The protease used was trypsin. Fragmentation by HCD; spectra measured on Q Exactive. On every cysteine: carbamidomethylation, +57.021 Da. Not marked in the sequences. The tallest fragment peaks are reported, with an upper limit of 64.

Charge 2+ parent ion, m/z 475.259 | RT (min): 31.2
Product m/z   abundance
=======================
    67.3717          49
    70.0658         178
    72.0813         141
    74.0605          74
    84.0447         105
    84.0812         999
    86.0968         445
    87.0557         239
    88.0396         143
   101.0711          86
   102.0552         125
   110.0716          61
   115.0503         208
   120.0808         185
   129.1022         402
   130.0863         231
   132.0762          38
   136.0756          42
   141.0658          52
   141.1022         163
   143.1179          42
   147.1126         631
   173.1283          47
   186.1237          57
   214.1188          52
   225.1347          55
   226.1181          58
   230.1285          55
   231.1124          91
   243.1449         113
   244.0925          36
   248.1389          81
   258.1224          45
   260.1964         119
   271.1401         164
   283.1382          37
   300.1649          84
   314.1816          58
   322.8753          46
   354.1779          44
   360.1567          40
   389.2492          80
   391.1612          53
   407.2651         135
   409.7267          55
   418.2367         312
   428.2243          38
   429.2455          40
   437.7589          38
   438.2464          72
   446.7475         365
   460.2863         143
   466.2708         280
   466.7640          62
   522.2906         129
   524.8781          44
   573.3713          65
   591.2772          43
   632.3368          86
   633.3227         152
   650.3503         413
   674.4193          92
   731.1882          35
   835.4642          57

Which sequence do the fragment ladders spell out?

Converting the precursor at m/z 475.259 (2+) to neutral mass gives 948.503 Da.

y series | from C-terminus | start H2O + H+ (19.018):
y1 147.1126: +128.0948 = K
y2 260.1964: +113.0838 = L/I
y3 407.2651: +147.0687 = F
y4 522.2906: +115.0255 = D
y5 650.3503: +128.0597 = Q
Mass difference, last y ion to MH+: 299.16 = a gap consistent with L/I + W

b series, read from the N-terminus, starting from a proton (1.007):
b2 300.1649: +299.1576 = a gap consistent with L/I + W
b3 428.2243: +128.0594 = Q

So far the sequence reads (299.1576 Da)QDFLK, with masses in place of the unread parts. L is written for L/I.

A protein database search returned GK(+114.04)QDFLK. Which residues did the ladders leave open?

- GK(+114.04): calculated 299.159, observed 299.1576
Whole peptide: calculated 948.503 Da, measured 948.503.

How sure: high
Labelled peaks:
147.1126,y(1)+
260.1964,y(2)+
407.2651,y(3)+
522.2906,y(4)+
650.3503,y(5)+
446.7475,y(6)++
300.1649,b(2)+
428.2243,b(3)+
129.1022,y(1)-H2O+
130.0863,y(1)-NH3+
632.3368,y(5)-H2O+
633.3227,y(5)-NH3+
283.1382,b(2)-NH3+
391.1612,int QDF
84.0447,Imm-Q-NH3
84.0812,Imm-K-NH3
86.0968,Imm-L/I
88.0396,Imm-D
101.0711,Imm-Q
120.0808,Imm-F